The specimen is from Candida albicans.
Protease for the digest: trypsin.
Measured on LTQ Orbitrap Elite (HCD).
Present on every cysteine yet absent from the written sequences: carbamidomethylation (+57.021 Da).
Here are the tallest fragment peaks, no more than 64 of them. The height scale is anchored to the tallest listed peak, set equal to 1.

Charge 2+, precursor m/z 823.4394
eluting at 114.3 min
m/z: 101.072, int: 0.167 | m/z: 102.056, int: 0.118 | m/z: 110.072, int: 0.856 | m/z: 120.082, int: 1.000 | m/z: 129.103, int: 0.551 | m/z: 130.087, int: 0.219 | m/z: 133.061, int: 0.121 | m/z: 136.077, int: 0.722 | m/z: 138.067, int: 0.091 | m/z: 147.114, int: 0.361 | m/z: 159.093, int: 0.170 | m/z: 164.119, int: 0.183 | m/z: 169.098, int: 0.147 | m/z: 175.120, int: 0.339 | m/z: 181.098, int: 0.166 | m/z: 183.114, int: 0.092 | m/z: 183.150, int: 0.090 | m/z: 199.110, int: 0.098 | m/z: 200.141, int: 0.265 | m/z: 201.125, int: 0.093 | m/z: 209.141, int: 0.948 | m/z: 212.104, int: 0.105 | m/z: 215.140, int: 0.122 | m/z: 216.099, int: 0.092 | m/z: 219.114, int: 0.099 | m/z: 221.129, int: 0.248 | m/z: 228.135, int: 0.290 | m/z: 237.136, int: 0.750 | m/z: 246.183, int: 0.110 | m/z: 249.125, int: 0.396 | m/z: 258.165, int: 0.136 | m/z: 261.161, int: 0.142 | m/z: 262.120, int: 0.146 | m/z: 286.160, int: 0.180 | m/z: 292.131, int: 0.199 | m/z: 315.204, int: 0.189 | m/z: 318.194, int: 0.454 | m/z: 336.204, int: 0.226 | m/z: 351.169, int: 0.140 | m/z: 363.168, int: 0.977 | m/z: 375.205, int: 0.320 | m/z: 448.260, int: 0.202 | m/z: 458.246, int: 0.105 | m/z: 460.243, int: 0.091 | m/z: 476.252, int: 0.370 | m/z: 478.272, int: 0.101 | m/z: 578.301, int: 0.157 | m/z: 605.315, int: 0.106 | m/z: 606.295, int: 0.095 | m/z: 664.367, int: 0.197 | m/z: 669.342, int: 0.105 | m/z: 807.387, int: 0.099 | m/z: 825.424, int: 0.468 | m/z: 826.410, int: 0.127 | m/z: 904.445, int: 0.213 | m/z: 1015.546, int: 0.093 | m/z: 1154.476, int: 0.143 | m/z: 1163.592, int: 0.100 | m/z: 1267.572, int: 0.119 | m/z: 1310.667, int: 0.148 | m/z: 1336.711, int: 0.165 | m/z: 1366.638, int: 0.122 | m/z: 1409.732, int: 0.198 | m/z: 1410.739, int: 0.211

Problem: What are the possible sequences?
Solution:
1) HVVFGEVVDGFDVVK, 0.99

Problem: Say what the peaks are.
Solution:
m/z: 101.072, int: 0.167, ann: ? | m/z: 102.056, int: 0.118, ann: imm(E) | m/z: 110.072, int: 0.856, ann: imm(H) | m/z: 120.082, int: 1.000, ann: imm(F) | m/z: 129.103, int: 0.551, ann: y1-H2O | m/z: 130.087, int: 0.219, ann: y1-NH3 | m/z: 133.061, int: 0.121, ann: ? | m/z: 136.077, int: 0.722, ann: ? | m/z: 138.067, int: 0.091, ann: ? | m/z: 147.114, int: 0.361, ann: y1 | m/z: 159.093, int: 0.170, ann: ? | m/z: 164.119, int: 0.183, ann: ? | m/z: 169.098, int: 0.147, ann: ? | m/z: 175.120, int: 0.339, ann: ? | m/z: 181.098, int: 0.166, ann: ? | m/z: 183.114, int: 0.092, ann: ? | m/z: 183.150, int: 0.090, ann: ? | m/z: 199.110, int: 0.098, ann: ? | m/z: 200.141, int: 0.265, ann: ? | m/z: 201.125, int: 0.093, ann: ? | m/z: 209.141, int: 0.948, ann: a2 | m/z: 212.104, int: 0.105, ann: ? | m/z: 215.140, int: 0.122, ann: ? | m/z: 216.099, int: 0.092, ann: ? | m/z: 219.114, int: 0.099, ann: ? | m/z: 221.129, int: 0.248, ann: ? | m/z: 228.135, int: 0.290, ann: ? | m/z: 237.136, int: 0.750, ann: b2 | m/z: 246.183, int: 0.110, ann: y2 | m/z: 249.125, int: 0.396, ann: ? | m/z: 258.165, int: 0.136, ann: ? | m/z: 261.161, int: 0.142, ann: ? | m/z: 262.120, int: 0.146, ann: ? | m/z: 286.160, int: 0.180, ann: ? | m/z: 292.131, int: 0.199, ann: ? | m/z: 315.204, int: 0.189, ann: ? | m/z: 318.194, int: 0.454, ann: b3-H2O | m/z: 336.204, int: 0.226, ann: b3 | m/z: 351.169, int: 0.140, ann: ? | m/z: 363.168, int: 0.977, ann: ? | m/z: 375.205, int: 0.320, ann: ? | m/z: 448.260, int: 0.202, ann: ? | m/z: 458.246, int: 0.105, ann: ? | m/z: 460.243, int: 0.091, ann: ? | m/z: 476.252, int: 0.370, ann: ? | m/z: 478.272, int: 0.101, ann: ? | m/z: 578.301, int: 0.157, ann: ? | m/z: 605.315, int: 0.106, ann: ? | m/z: 606.295, int: 0.095, ann: ? | m/z: 664.367, int: 0.197, ann: y6 | m/z: 669.342, int: 0.105, ann: b6 | m/z: 807.387, int: 0.099, ann: ? | m/z: 825.424, int: 0.468, ann: ? | m/z: 826.410, int: 0.127, ann: ? | m/z: 904.445, int: 0.213, ann: ? | m/z: 1015.546, int: 0.093, ann: ? | m/z: 1154.476, int: 0.143, ann: ? | m/z: 1163.592, int: 0.100, ann: y11 | m/z: 1267.572, int: 0.119, ann: ? | m/z: 1310.667, int: 0.148, ann: y12 | m/z: 1336.711, int: 0.165, ann: ? | m/z: 1366.638, int: 0.122, ann: ? | m/z: 1409.732, int: 0.198, ann: y13 | m/z: 1410.739, int: 0.211, ann: y13 iso1